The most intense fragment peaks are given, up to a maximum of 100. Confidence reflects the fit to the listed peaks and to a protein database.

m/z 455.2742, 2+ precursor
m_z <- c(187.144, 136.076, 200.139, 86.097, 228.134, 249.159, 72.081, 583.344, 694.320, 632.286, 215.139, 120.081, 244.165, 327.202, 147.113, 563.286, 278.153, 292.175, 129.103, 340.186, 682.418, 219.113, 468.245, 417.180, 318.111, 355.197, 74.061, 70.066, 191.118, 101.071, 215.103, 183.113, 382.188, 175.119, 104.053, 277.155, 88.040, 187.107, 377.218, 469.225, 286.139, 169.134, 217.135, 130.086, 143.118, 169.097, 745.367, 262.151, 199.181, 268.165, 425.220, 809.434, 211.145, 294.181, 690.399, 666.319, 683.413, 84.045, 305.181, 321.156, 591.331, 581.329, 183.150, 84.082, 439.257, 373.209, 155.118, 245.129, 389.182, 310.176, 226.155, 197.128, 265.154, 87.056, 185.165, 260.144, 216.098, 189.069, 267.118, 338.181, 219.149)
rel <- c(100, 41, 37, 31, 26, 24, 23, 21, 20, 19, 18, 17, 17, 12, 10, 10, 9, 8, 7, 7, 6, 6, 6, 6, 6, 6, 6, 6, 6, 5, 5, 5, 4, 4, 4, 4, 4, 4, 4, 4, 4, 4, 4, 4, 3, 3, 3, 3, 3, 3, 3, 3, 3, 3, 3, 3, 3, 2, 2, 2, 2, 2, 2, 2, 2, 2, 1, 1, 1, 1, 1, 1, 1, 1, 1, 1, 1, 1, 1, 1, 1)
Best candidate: NLVPIEPK
Reliability: 95%
Mods: none; Molecular formula: C42H72N10O12; Monoisotopic mass: 908.5331 Da; Precursor mass error: +0.8 ppm; Source protein: Purine nucleoside phosphorylase (PSYICH_LOCUS2166, A0A9P0CKA0); Protein's organism: Psylliodes chrysocephalus; Residues whose order the peaks leave open: N1-L2, P4-I5
What each peak is: 147.113 [y(1)] | 244.165 [y(2)] | 373.209 [y(3)] | 583.344 [y(5)] | 292.175 [y(5)^2] | 682.418 [y(6)] | 228.134 [b(2)] | 327.202 [b(3)] | 129.103 [y(1)-H2O] | 130.086 [y(1)-NH3] | 226.155 [y(2)-H2O] | 355.197 [y(3)-H2O] | 310.176 [b(3)-NH3] | 87.056 [a(1)] | 200.139 [a(2)] | 340.186 [PIE internal] | 439.257 [VPIE internal] | 70.066 [immonium P] | 72.081 [immonium V] | 84.045 [immonium E-H2O] | 84.082 [immonium K-NH3] | 86.097 [immonium L/I]

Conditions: Material from Psylliodes chrysocephalus was analysed. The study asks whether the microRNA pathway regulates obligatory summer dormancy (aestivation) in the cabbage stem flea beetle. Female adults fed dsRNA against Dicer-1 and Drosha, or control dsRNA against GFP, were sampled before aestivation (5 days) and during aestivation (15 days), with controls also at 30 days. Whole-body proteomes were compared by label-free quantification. Recorded for this sample: material: whole body, adult females (pool of 4). Peptides were generated by digestion with trypsin. For these measurements the instrument was Q Exactive and fragmentation was done by HCD.